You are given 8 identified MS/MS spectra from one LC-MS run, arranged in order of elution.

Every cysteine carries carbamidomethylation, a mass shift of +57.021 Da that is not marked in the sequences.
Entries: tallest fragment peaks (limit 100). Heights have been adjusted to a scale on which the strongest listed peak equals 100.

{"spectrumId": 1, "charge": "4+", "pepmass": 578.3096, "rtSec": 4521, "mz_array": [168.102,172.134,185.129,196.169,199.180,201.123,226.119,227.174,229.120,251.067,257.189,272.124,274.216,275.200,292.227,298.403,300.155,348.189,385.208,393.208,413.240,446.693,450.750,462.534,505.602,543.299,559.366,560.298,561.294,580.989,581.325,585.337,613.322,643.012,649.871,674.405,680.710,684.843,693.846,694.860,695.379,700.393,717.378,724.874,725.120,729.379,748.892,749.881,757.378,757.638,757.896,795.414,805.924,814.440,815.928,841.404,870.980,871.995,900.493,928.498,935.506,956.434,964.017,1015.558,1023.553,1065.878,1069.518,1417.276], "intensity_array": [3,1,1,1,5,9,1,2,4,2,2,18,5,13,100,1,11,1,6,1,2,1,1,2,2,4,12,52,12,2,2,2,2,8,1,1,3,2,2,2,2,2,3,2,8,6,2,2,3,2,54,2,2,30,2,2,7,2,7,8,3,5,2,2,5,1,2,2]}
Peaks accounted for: y4 (559.366); y5 +D (674.405); y7 +PE (900.493); y7 2+ (450.750); y9 2+ +RL (585.337); y11 2+ +CQ (729.379); y12 2+ +G (757.896); y12 3+ (505.602); y13 2+ +I (814.440); y13 3+ (543.299); y14 2+ +L (870.980); y14 3+ (580.989); y15 2+ +D (928.498); y16 2+ +A (964.017); y16 3+ (643.012); y17 3+ +L (680.710); y12-H2O 2+ (748.892); y13-NH3 2+ (805.924); internal LAD (300.155); internal LLAD (413.240); y14 3+ 13C (581.325)
Best match: (+42.01)-DLLADLIGCQRLPEDQRKK
Confidence: almost certain, 99%
Share of listed intensity explained: 35%; Organism: Homo sapiens; Neutral mass: 2309.209 Da

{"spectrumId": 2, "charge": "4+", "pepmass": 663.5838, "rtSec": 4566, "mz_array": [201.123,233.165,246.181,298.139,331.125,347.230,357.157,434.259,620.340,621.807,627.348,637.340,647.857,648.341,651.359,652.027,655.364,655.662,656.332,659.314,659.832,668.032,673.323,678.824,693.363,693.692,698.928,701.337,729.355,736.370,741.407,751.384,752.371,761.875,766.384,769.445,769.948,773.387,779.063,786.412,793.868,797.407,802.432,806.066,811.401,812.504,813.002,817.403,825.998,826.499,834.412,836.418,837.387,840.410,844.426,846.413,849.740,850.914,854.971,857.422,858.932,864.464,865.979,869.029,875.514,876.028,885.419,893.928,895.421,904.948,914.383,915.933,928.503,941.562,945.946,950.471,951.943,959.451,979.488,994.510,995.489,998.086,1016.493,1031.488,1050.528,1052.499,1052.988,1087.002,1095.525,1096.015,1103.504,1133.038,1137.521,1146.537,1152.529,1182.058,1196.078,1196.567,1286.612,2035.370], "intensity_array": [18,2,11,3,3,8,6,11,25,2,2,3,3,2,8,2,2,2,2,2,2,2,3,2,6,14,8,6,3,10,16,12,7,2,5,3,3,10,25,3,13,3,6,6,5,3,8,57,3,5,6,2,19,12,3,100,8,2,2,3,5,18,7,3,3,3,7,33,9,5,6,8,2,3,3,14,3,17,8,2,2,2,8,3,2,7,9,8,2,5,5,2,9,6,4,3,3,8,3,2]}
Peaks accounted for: y2 +VK (246.181); y3 +T (347.230); y4 +S (434.259); y5 +W (620.340); y6 +M (751.384); y7 +L (864.464); y8 +D (979.488); y9 +A (1050.528); y13 2+ (761.875); y14 2+ +A (797.407); y16 2+ +QS (904.948); y17 3+ +R (655.662); y18 3+ +L (693.363); y19 3+ +E (736.370); y20 3+ +Q (779.063); y21 3+ +D (817.403); y22 3+ +S (846.413); b2 +LS (201.123); b15 2+ (836.418); b16 2+ +D (893.928); b17 2+ +L (950.471); b20 2+ +MWS (1152.529); y19-NH3 2+ (1095.525); b3-H2O (298.139); b16-NH3 2+ (885.419); internal SDQ (331.125); y18 3+ 13C (693.692)
Best match: LSDQELRQSAARNMADLMWSTVK picked at isotope +1
Confidence: highly likely, 90%
Share of listed intensity explained: 52%; Organism: Homo sapiens; Neutral mass: 2650.306 Da (M+1 peak)

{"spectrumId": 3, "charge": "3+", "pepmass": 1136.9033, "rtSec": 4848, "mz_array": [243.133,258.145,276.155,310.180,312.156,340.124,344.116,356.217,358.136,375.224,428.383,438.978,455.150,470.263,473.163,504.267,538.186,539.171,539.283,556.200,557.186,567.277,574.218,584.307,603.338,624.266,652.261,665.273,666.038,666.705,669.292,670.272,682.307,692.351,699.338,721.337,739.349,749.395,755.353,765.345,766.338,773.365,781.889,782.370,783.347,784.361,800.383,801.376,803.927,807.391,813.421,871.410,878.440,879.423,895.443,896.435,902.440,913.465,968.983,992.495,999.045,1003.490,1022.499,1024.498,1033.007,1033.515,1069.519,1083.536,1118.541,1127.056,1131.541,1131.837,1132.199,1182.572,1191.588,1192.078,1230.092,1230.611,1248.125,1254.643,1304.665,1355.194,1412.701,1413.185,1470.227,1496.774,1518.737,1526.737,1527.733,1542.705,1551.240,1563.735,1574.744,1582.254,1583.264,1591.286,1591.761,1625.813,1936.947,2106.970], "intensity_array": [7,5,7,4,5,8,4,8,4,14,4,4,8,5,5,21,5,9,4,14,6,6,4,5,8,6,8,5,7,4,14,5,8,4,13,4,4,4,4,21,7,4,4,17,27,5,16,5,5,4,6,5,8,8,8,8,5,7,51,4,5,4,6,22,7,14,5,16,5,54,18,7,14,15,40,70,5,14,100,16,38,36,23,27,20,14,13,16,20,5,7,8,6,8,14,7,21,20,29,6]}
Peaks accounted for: y2 +EK (276.155); y3 +V (375.224); y4 +E (504.267); y5 +V (603.338); y10 (1254.643); y11 2+ +E (692.351); y12 +L (1496.774); y13 +E (1625.813); y13 2+ (813.421); y16 +PVD (1936.947); y16 2+ (968.983); y17 2+ +Q (1033.007); y18 2+ +T (1083.536); y19 2+ +S (1127.056); y20 2+ +E (1191.588); y21 2+ +L (1248.125); y22 2+ +I (1304.665); y23 2+ +T (1355.194); y24 2+ +D (1412.701); y26 2+ +NN (1526.737); y27 2+ +E (1591.286); b3 +LIE (356.217); b4 +N (470.263); b5 +N (584.307); b6 +D (699.338); b7 +T (800.383); b8 +I (913.465); y2-H2O (258.145); y8-NH3 (1024.498); y19-NH3 2+ (1118.541); y20-H2O 2+ (1182.572); y27-H2O 2+ (1582.254); b5-NH3 (567.277); b6-NH3 (682.307); b7-H2O (782.370); b7-NH3 (783.347); b8-H2O (895.443); b8-NH3 (896.435); internal IE (243.133); internal PVD (312.156); internal ENN-H2O (340.124); internal ENN (358.136); internal ENND (473.163); y17 2+ 13C (1033.515)
Best match: LIENNDTILESTQPVDELEGRYFQVEVEK picked at isotope +1
Confidence: highly likely, 90%
Share of listed intensity explained: 59%; Organism: Homo sapiens; Neutral mass: 3407.688 Da (M+1 peak)

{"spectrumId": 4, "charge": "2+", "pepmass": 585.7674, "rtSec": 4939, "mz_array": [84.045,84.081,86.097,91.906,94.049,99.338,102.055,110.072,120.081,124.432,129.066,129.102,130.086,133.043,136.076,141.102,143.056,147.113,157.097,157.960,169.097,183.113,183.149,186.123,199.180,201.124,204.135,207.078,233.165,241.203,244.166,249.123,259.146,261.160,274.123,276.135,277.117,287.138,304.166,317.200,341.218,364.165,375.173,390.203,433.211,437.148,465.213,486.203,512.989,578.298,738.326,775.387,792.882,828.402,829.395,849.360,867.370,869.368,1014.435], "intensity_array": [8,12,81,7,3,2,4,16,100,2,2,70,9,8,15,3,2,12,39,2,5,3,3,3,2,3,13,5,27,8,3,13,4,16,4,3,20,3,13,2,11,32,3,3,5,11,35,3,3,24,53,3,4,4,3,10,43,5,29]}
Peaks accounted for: y1 +K (147.113); y2 +G (204.135); y3 +C (364.165); y4 +T (465.213); y5 +L (578.298); y6 +C (738.326); y7 +E (867.370); y8 +F (1014.435); b1 +(+43.01)-L (157.097); b2 +F (304.166); b3 +E (433.211); y1-NH3 (130.086); y2-H2O (186.123); y7-H2O (849.360); a1 (129.102); internal FE-CO (249.123); internal CL (274.123); internal FE (277.117); internal FEC (437.148); imm. E-H2O (84.045); imm. K-NH3 (84.081); imm. L/I (86.097); imm. E (102.055); imm. F (120.081); imm. C(cam) (133.043)
Best match: (+43.01)-LFECLTCGK
Confidence: almost certain, 99%
Share of listed intensity explained: 78%; Organism: Homo sapiens; Neutral mass: 1169.520 Da

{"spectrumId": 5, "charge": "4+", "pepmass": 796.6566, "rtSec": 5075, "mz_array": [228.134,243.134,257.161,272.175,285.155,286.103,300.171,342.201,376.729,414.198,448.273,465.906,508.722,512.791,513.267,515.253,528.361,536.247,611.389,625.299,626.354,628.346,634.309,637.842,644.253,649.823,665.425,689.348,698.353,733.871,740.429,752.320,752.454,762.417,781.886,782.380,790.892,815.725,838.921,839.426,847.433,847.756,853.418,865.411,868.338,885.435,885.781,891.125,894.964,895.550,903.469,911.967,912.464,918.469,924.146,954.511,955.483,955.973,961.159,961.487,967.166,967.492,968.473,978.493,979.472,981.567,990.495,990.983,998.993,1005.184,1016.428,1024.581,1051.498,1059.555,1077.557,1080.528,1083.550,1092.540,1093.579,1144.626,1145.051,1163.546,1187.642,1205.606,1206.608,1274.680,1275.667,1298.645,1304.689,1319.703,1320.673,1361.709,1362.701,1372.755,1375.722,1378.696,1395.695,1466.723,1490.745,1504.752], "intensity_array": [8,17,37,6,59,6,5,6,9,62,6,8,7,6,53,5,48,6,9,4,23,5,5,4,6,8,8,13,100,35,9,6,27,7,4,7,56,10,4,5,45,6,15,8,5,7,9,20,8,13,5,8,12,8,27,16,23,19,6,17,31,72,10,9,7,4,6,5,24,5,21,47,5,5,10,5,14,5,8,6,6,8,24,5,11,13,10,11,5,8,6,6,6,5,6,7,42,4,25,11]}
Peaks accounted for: y4 (528.361); y5 +H (665.425); y6 +S (752.454); y6 2+ (376.729); y8 +SD (954.511); y9 +E (1083.550); y11 +SQ (1298.645); y11 2+ (649.823); y12 +P (1395.695); y12 2+ (698.353); y12 3+ (465.906); y13 +A (1466.723); y13 2+ (733.871); y14 2+ +N (790.892); y15 2+ +L (847.433); y16 2+ +E (911.967); y17 2+ +S (955.483); y18 2+ +S (998.993); y19 2+ +Y (1080.528); y20 2+ +E (1145.051); y21 3+ +R (815.725); y22 3+ +I (853.418); y23 3+ +L (891.125); y24 3+ +V (924.146); y25 3+ +E (967.166); b3 +(+43.01)-GAI (285.155); b4 +E (414.198); b5 +V (513.267); b6 +L (626.354); b8 +IR (895.550); b8 2+ (448.273); b9 +E (1024.581); b9 2+ (512.791); b10 +Y (1187.642); b11 +S (1274.680); b11 2+ (637.842); b12 +S (1361.709); b13 +E (1490.745); b16 2+ +LNA (894.964); y12-NH3 (1378.696); y12-H2O 2+ (689.348); y14-H2O 2+ (781.886); y14-NH3 2+ (782.380); y15-NH3 2+ (838.921); b18-NH3 2+ (978.493); a3 (257.161); internal LN (228.134); internal IE (243.134); internal IEV (342.201); internal REYS (536.247); internal PSQESD (644.253); y15-NH3 2+ 13C (839.426); y16 2+ 13C (912.464); y25 3+ 13C (967.492); b12 13C (1362.701)
Best match: (+43.01)-GAIEVLIREYSSELNAPSQESDSHPRKK
Confidence: almost certain, 99%
Share of listed intensity explained: 78%; Organism: Homo sapiens; Neutral mass: 3182.597 Da

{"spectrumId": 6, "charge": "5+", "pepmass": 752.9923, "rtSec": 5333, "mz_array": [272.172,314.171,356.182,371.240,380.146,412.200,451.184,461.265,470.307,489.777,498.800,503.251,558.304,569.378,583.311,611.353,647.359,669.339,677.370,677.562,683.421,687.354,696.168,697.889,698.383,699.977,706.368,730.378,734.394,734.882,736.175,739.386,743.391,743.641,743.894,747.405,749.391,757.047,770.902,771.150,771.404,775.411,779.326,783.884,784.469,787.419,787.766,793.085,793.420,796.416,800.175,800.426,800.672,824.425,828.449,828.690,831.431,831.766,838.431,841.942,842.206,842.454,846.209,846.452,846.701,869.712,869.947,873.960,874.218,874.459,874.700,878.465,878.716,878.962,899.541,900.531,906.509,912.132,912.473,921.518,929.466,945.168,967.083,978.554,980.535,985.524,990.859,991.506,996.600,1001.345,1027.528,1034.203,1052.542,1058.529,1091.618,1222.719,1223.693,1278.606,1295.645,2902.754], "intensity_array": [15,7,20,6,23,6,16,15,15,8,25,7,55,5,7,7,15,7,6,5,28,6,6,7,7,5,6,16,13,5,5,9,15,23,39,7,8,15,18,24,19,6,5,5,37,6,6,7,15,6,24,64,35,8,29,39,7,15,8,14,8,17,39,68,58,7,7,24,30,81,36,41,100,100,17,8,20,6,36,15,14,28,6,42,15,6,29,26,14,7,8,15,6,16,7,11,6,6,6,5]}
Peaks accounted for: y2 +PR (272.172); y3 +V (371.240); y4 +V (470.307); y5 +V (569.378); y6 +N (683.421); y7 +T (784.469); y8 +H (921.518); y8 2+ (461.265); y9 +G (978.554); y9 2+ (489.777); y10 +I (1091.618); y12 2+ +AM (647.359); y13 2+ +T (697.889); y14 2+ +V (747.405); y21 3+ (793.085); y22 3+ +D (831.431); y23 3+ +E (874.459); y24 3+ +I (912.132); y25 3+ +V (945.168); y26 3+ +H (990.859); b3 +SYE (380.146); b4 +A (451.184); b9 (1027.528); y17-H2O 2+ (912.473); precursor-H2O 5+ (749.391); internal EAL (314.171); y21 3+ 13C (793.420); y22 3+ 13C (831.766)
Best match: SYEALVQHVIEDHERIGYQVTAMIGHTNVVVPR
Confidence: almost certain, 99%
Share of listed intensity explained: 27%; Organism: Homo sapiens; Neutral mass: 3759.925 Da

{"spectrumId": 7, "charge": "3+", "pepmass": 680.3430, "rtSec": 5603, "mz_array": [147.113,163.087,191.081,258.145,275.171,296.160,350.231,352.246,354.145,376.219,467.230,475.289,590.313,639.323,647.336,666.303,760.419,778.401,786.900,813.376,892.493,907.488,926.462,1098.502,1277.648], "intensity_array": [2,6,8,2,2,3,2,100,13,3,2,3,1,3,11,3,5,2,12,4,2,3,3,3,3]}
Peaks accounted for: y1 +K (147.113); y2 +Q (275.171); y3 +T (376.219); y4 +V (475.289); y5 +D (590.313); y6 +G (647.336); y7 +I (760.419); y8 +F (907.488); y12 (1277.648); y12 2+ (639.323); y15 2+ +PPT (786.900); b1 +(+43.01)-F (191.081); b2 +Y (354.145); b3 +L (467.230); y2-NH3 (258.145); a1 (163.087); internal PPT (296.160)
Best match: (+43.01)-FYLPPTPGSEFIGDVTQK
Confidence: almost certain, 99%
Share of listed intensity explained: 41%; Organism: Homo sapiens; Neutral mass: 2038.007 Da

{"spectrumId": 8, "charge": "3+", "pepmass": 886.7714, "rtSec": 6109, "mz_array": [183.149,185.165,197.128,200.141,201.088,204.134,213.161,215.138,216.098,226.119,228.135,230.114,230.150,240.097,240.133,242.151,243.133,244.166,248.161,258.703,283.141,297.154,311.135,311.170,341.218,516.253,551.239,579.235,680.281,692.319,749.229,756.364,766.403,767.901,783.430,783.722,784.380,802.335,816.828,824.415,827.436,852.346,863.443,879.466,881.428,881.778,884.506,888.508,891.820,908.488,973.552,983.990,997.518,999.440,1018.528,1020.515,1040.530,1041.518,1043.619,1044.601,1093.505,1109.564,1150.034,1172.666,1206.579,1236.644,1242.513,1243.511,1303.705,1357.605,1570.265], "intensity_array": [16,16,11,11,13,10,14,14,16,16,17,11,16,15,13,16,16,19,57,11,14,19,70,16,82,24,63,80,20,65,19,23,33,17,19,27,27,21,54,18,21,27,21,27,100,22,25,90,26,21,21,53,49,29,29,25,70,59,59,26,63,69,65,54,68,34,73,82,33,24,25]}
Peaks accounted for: y2 +TK (248.161); y9 (1043.619); y10 +E (1172.666); y11 +M (1303.705); y16 2+ (983.990); y17 2+ +L (1040.530); b2 +(-17.03)-QQ (240.097); b3 +A (311.135); b5 +MH (579.235); b6 +L (692.319); b7 +C (852.346); b10 +FEN (1242.513); y2-H2O (230.150); a3 (283.141); a5 (551.239); internal NLL (341.218); b10 13C (1243.511)
Best match: (-17.03)-QQAMHLCFENLMEGIERNLLTK
Confidence: highly likely, 90%
Share of listed intensity explained: 38%; Organism: Homo sapiens; Neutral mass: 2657.292 Da

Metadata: The sample originates from Homo sapiens. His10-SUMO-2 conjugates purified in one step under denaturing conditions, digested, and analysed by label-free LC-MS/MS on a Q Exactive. Sample conditions: strain: U2OS; treatment: untreated; time: 0 h; extract: His10-SUMO-2 conjugate purification (denaturing). Protease for the digest: trypsin. For these spectra the fragmentation method was HCD.